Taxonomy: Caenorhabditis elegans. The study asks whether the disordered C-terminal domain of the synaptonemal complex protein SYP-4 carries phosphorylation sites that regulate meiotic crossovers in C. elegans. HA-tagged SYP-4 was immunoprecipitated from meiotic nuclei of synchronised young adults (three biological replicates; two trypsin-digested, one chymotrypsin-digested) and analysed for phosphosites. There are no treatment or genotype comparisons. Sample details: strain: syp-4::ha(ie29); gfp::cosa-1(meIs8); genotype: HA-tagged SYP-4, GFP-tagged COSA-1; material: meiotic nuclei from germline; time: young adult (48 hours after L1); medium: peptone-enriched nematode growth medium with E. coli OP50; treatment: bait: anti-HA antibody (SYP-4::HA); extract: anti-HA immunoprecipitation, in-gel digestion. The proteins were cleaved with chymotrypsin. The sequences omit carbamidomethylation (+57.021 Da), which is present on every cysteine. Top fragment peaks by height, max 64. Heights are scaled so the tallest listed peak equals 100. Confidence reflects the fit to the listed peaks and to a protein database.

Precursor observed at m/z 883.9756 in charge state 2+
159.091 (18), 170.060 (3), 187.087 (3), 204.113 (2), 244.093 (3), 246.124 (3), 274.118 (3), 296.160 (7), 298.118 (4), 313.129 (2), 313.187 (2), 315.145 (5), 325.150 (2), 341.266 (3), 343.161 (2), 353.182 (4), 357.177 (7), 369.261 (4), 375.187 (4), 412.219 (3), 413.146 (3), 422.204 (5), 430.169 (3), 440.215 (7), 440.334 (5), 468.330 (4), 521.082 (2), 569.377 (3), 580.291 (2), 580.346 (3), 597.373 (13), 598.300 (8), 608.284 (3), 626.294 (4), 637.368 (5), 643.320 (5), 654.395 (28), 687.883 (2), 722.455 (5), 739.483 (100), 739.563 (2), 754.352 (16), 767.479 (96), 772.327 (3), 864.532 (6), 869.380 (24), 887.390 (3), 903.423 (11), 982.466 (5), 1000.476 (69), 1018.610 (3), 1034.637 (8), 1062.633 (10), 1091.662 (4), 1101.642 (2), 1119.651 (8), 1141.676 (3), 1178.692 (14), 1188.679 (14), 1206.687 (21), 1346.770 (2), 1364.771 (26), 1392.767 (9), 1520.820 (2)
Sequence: RVIVEGLPPTGSWQDL
Conf.: secure
PTMs: none | Elemental formula: C80H127N21O24 | Calculated mass: 1765.9363 Da | Error: +0.2 ppm | Explained intensity: 83% | Bond coverage: 11 of 15 | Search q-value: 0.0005 | Taxon: Caenorhabditis elegans | Observed mass: 1765.937 Da | Order not fixed by the main ion series: R1-I3, P9-T10, D15-L16
Explained peaks:
y3 +QDL: 375.19
y8: 903.42
y9 +P: 1000.48
b3 +RVI: 369.26
b4 +V: 468.33
b5 +E: 597.37
b6 +G: 654.40
b7 +L: 767.48
b8 +P: 864.53
b10 +PT: 1062.63
b11 +G: 1119.65
b12 +S: 1206.69
b13 +W: 1392.77
b14 +Q: 1520.82
y3-H2O: 357.18
y9-H2O: 982.47
b5-NH3: 580.35
b6-NH3: 637.37
b11-H2O: 1101.64
b12-H2O: 1188.68
b13-H2O^2: 687.88
a3: 341.27
a4: 440.33
a5: 569.38
a7: 739.48
a10: 1034.64
a11: 1091.66
a12: 1178.69
a13: 1364.77
int QD: 244.09
int SW-CO: 246.12
int SW: 274.12
int PPT: 296.16
int WQ: 315.15
int PTGS: 343.16
int PPTG: 353.18
int PPTGS: 440.22
int PPTGSW: 626.29
immonium W: 159.09